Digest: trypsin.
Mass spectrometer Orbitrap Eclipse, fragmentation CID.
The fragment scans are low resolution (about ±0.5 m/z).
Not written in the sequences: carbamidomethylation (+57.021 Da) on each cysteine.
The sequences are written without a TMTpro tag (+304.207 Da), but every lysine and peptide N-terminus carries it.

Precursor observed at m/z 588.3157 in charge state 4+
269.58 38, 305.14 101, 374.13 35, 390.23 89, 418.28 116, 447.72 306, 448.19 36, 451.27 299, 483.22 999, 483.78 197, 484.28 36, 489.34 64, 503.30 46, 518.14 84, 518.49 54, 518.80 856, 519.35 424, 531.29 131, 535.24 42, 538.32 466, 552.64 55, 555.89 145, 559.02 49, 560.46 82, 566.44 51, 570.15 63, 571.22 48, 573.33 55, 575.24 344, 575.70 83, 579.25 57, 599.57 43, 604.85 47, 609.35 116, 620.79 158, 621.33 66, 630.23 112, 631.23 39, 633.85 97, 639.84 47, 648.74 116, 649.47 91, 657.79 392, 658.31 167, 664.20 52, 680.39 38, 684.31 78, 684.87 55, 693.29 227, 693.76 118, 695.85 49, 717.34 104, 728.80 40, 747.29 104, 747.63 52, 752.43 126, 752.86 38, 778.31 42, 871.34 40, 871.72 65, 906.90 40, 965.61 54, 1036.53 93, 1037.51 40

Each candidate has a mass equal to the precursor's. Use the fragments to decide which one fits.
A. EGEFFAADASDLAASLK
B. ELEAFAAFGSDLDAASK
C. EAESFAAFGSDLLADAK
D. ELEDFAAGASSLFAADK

Answer B: ELEAFAAFGSDLDAASK. Matched b and y ions: 3 for A, 13 for B, 2 for C and 2 for D.

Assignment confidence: 0.99
Fragment assignments:
- 305.14: y(3)++
- 447.72: b(5)++
- 451.27: y(1)
- 483.22: b(6)++
- 518.80: b(7)++
- 519.35: a(2)
- 538.32: y(2)
- 555.89: y(8)++
- 575.24: y(9)-H2O++
- 609.35: y(3)
- 620.79: b(9)++
- 657.79: y(10)++
- 680.39: y(4)
- 693.29: y(11)++
- 728.80: y(12)++
- 747.29: b(4)
- 906.90: b(15)++
- 965.61: b(6)
- 1036.53: b(7)
- 1037.51: b(7) isotope